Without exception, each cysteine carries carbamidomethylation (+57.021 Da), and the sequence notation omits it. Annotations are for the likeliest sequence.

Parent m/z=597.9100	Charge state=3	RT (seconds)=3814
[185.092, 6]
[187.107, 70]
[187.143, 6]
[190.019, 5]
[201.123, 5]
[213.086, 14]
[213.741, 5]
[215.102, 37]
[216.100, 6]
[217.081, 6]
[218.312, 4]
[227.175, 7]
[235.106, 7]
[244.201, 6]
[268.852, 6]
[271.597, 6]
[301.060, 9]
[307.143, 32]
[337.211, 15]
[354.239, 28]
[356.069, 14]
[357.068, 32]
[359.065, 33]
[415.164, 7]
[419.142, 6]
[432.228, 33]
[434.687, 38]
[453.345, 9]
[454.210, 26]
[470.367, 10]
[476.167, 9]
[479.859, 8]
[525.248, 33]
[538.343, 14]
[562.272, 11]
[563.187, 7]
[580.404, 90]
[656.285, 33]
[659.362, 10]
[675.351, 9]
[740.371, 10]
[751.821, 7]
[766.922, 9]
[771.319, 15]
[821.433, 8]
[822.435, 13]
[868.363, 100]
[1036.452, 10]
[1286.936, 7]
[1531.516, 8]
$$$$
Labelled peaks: 307.143 y2 | 454.210 y3 | 525.248 y4 | 656.285 y5 | 771.319 y6 | 868.363 y7 | 434.687 y7²⁺ | 215.102 b2 | 187.107 a2 | 185.092 internal DP-CO | 213.086 internal DP | 217.081 internal DT | 235.106 internal FS | 415.164 internal PDMA | 419.142 internal SDTD
ID: DVFSGSDTDPDMAFCK, fairly high, 90%
PTMs: only the fixed ones
Elemental formula: C75H110N18O29S2
Error: -2.6 ppm
Intensity explained: 48%
Bonds covered: 7 of 15
Protein match: Multifunctional procollagen lysine hydroxylase and glycosyltransferase LH3 (PLOD3, O60568)
Location: 480-495
Taxon: Homo sapiens
Precursor neutral mass: 1790.708 Da
Stretches of unproven order: D1-V2, F3-D9, C15-K16

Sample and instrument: Organism: Homo sapiens. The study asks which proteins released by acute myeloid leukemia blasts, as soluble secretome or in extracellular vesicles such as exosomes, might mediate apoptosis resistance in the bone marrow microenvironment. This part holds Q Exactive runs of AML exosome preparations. Experimental condition: material: exosomes (extracellular vesicles) from AML blasts; clinical group: acute myeloid leukemia; method: LC-MS/MS, Q Exactive. The digest was prepared with trypsin. The fragmentation method was HCD.